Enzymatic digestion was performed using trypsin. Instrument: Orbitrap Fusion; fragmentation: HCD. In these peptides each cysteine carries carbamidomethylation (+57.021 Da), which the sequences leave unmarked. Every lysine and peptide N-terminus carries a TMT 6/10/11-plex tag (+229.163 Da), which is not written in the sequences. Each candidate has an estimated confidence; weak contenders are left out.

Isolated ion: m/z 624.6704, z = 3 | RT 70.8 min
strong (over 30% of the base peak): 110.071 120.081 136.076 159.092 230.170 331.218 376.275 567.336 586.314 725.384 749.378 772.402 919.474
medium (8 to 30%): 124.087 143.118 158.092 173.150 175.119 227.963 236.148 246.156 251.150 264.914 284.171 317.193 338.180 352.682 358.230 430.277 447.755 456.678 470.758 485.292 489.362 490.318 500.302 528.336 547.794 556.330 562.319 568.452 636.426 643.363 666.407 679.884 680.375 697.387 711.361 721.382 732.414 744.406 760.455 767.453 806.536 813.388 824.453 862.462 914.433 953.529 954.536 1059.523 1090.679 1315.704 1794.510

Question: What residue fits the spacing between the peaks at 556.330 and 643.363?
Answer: It works out to 87.033, which fits serine (S) (residue mass 87.032).

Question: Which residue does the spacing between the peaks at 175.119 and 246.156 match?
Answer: The peaks are 71.037 apart, matching alanine (A) with residue mass 71.037.

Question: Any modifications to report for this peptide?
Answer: Negative.

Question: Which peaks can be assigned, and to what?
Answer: 175.119 (y1+), 246.156 (y2+), 317.193 (y3+), 430.277 (y4+), 567.336 (y5+), 284.171 (y5++), 666.407 (y6+), 767.453 (y7+), 953.529 (y8+), 331.218 (b1+), 485.292 (b3+), 556.330 (b4+), 643.363 (b5+), 772.402 (b6+), 919.474 (b7+), 158.092 (y1-NH3+), 528.336 (a4+), 744.406 (a6+), 251.150 (internal-HL), 338.180 (internal-TVH), 110.071 (Imm-H), 120.081 (Imm-F), 159.092 (Imm-W), 230.170 (tag ion)

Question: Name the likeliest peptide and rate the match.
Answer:
  TPGASEFWTVHLAAR | 99%